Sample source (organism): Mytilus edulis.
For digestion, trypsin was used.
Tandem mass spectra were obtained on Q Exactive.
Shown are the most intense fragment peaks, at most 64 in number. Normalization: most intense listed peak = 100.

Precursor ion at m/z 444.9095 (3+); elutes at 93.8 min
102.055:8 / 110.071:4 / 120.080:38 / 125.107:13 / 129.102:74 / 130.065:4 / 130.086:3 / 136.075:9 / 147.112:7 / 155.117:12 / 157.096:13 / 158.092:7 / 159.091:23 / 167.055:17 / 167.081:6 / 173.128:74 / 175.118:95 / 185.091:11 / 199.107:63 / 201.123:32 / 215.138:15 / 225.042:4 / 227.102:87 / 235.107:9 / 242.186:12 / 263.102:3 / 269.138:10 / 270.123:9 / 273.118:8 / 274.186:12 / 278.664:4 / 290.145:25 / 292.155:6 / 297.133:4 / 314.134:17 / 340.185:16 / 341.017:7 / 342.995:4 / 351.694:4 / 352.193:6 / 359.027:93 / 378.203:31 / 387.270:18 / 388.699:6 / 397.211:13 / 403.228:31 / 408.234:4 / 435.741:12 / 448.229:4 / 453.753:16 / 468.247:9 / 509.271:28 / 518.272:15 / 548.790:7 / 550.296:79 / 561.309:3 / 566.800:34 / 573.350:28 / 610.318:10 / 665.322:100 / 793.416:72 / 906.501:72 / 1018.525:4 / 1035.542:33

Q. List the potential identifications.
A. LSPELKDFLDR
Confidence: secure

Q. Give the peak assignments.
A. 102.06 [imm(E)]; 120.08 [imm(F)]; 157.10 [internal SP-CO]; 158.09 [y1-NH3]; 167.08 [internal SP-H2O]; 173.13 [a2]; 175.12 [y1]; 185.09 [internal SP]; 199.11 [internal PE-CO]; 201.12 [b2]; 227.10 [internal PE]; 235.11 [internal DF-CO]; 242.19 [internal LK]; 263.10 [internal DF]; 273.12 [y2-NH3]; 290.15 [y2]; 314.13 [internal SPE]; 340.19 [internal PEL]; 378.20 [y9³⁺]; 388.70 [y6-NH3²⁺]; 397.21 [y6²⁺]; 403.23 [y3]; 453.75 [y7²⁺]; 509.27 [y8-H2O²⁺]; 518.27 [y8²⁺]; 550.30 [y4]; 566.80 [y9²⁺]; 610.32 [y10²⁺]; 665.32 [y5]; 793.42 [y6]; 906.50 [y7]; 1018.53 [y8-NH3]; 1035.54 [y8]